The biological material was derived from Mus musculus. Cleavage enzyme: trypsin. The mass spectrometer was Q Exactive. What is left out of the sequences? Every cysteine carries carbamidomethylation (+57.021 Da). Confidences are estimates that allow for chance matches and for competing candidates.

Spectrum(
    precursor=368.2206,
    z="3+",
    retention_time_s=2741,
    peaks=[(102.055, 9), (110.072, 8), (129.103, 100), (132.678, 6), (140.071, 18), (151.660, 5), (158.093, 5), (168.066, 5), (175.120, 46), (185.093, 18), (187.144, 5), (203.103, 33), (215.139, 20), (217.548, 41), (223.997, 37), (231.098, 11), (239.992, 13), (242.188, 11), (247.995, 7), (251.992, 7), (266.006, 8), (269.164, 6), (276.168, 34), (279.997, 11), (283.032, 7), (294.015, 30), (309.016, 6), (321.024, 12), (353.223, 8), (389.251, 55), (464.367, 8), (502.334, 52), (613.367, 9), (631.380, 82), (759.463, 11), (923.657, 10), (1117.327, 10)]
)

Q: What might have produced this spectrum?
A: TELKELLTR (prob. 0.99)

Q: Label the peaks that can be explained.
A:
102.055,imm. E
158.093,y1-NH3
175.120,y1
187.144,int. LT-CO
203.103,a2
215.139,int. LT
231.098,b2
242.188,int. LK
276.168,y2
389.251,y3
502.334,y4
613.367,y5-H2O
631.380,y5

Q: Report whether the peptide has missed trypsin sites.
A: The missed-cleavage count is 1, with no cut after K4.

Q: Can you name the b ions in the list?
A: b2.

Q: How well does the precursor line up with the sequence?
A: With a calculated m/z of 368.2204, the error comes to +0.5 ppm.